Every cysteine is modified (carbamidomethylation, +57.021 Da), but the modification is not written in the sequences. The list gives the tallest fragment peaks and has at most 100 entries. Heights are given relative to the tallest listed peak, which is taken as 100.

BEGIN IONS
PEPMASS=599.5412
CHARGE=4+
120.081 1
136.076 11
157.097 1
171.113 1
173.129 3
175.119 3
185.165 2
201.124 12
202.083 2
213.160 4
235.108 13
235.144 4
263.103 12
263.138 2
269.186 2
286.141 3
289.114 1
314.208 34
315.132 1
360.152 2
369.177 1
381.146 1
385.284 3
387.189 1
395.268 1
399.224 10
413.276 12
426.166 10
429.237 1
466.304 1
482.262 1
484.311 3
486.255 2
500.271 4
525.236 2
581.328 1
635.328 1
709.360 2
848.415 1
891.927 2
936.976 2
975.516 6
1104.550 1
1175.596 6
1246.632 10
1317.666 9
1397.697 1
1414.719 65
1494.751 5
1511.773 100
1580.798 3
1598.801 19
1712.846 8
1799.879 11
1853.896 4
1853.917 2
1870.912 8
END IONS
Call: DFYVASNSPPAAAEPSRPHPER (confident, 99%)
PTMs: none | Formula: C105H155N31O34 | Calculated monoisotopic mass: 2394.1353 Da | Cleavages seen: 15 of 21 | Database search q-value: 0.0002 | Protein's organism: Trichoplusia ni | Stretches of unproven order: D1-F2, P15-R17, P18-E21
Labelled peaks: 120.081 = imm F | 136.076 = imm Y | 171.113 = VA internal | 175.119 = y1 | 202.083 = SN internal | 235.108 = a2 | 235.144 = YV-CO internal | 263.103 = b2 | 263.138 = YV internal | 289.114 = SNS internal | 360.152 = ASNS internal | 369.177 = AAEP internal | 426.166 = b3 | 525.236 = b4 | 635.328 = y5 | 848.415 = y16-NH3++ | 891.927 = y17-NH3++ | 975.516 = y8 | 1104.550 = y9 | 1175.596 = y10 | 1246.632 = y11 | 1317.666 = y12 | 1397.697 = y13-NH3 | 1414.719 = y13 | 1494.751 = y14-NH3 | 1511.773 = y14 | 1580.798 = y15-H2O | 1598.801 = y15 | 1712.846 = y16 | 1799.879 = y17 | 1853.896 = y18-NH3 | 1870.912 = y18

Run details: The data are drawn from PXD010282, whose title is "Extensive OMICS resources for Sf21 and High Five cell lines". Organisms in this study: Spodoptera frugiperda and Trichoplusia ni. Experimental condition: strain: High Five; material: cells; extract: tryptic peptides, high pH reversed-phase prefractionated; method: MaxQuant Andromeda peak list, HCD FTMS. The digesting enzyme was trypsin. Fragment m/z values are singly charged equivalents where a charge could be assigned, and as recorded otherwise.